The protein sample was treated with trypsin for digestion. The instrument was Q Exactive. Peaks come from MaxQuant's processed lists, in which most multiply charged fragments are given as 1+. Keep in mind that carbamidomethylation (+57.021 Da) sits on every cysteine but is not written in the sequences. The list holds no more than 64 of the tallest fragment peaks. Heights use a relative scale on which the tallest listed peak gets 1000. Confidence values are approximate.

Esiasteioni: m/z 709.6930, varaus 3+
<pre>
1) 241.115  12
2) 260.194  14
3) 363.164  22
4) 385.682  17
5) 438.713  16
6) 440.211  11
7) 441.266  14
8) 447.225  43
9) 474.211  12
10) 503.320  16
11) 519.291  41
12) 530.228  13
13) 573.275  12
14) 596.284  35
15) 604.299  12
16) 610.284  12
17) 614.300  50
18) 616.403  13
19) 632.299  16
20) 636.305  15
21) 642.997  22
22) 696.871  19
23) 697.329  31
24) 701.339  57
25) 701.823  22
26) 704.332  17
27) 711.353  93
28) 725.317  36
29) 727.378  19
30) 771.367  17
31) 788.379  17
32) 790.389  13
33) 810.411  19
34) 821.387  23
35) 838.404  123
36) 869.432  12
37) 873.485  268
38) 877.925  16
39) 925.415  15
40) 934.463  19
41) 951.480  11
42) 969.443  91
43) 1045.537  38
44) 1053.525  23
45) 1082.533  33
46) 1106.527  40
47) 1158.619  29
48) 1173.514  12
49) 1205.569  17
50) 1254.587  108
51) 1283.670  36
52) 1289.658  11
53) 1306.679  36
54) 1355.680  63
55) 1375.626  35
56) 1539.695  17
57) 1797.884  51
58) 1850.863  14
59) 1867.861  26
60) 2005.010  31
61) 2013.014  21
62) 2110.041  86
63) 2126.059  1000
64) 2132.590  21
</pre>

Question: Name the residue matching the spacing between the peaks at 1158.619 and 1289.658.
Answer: Measured gap 131.039 versus residue mass 131.040: a match to methionine (M).

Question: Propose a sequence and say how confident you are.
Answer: NSKHEELMLGDPCLKDLK - secure, 99%

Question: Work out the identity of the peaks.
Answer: 873.485 y7, 838.404 b7, 1254.587 b11, 969.443 b8, 1797.884 y15, 614.300 internal PCLKD, 1045.537 y9, 725.317 b6, 596.284 b5, 1082.533 b9, 697.329 a6, 1158.619 y10, 1867.861 b16, 821.387 b7-NH3, 363.164 b6++, 2013.014 y17, 810.411 a7, 727.378 internal PCLKDL, 503.320 y4, 260.194 y2, 616.403 y5, 1289.658 y11

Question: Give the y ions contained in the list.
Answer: y2, y4, y5, y7, y9, y10, y11, y15 and y17.

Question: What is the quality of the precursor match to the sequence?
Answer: The error is +3.4 ppm relative to the theoretical m/z of 709.6906.

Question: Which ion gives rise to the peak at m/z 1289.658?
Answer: For m/z 1289.658, the assignment is y11: the last 11 residues (MLGDPCLKDLK), charge 1+.

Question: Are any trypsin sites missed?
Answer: The sequence shows 2: after K3 and K15.